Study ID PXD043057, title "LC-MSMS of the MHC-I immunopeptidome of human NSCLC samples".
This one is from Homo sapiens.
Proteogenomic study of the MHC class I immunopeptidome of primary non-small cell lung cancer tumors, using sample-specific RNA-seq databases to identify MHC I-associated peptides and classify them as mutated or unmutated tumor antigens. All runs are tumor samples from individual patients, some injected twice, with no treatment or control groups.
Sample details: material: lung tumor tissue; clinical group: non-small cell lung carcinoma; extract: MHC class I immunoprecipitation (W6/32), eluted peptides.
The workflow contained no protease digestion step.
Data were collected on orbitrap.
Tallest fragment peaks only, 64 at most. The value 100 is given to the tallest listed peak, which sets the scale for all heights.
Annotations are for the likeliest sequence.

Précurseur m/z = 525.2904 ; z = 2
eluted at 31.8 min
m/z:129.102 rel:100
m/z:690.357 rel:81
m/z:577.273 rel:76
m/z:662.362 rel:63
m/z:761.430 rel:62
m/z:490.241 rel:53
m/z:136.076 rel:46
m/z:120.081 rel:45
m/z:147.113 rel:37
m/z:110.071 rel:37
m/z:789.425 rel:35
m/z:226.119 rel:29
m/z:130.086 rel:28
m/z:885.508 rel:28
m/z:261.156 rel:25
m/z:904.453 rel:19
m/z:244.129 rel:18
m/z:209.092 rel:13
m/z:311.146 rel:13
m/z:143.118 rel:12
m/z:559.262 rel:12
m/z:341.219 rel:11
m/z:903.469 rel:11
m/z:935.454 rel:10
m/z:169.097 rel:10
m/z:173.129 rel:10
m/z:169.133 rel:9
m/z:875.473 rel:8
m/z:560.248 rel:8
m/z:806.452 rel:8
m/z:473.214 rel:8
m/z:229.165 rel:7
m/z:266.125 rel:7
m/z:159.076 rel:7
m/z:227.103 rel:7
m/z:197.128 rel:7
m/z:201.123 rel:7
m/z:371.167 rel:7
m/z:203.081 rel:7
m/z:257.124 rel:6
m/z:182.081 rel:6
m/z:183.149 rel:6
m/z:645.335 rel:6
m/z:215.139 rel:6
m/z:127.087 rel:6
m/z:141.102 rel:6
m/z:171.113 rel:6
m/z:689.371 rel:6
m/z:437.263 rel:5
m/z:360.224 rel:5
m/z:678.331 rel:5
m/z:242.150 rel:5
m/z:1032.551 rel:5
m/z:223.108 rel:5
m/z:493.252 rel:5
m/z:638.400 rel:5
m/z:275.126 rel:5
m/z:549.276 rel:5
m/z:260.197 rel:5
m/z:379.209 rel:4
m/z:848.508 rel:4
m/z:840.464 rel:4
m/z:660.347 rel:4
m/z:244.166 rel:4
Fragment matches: 147.113 [y1 +K] | 261.156 [y2 +N] | 360.224 [y3 +V] | 490.241 [b4] | 577.273 [b5 +S] | 690.357 [b6 +I] | 789.425 [b7 +V] | 903.469 [b8 +N] | 129.102 [y1-H2O] | 130.086 [y1-NH3] | 244.129 [y2-NH3] | 473.214 [b4-NH3] | 559.262 [b5-H2O] | 560.248 [b5-NH3] | 549.276 [a5] | 662.362 [a6] | 761.430 [a7] | 875.473 [a8] | 173.129 [internal SI-CO] | 201.123 [internal SI] | 120.081 [imm. F]
Sequences that fit: {"RAFDSIVNK": "99%"}
Bond coverage: 5 of 8; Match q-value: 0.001; Source protein: Dedicator of cytokinesis protein 8 (DOCK8, Q8NF50); Location: 1777-1785; Order not fixed by the main ion series: R1-D4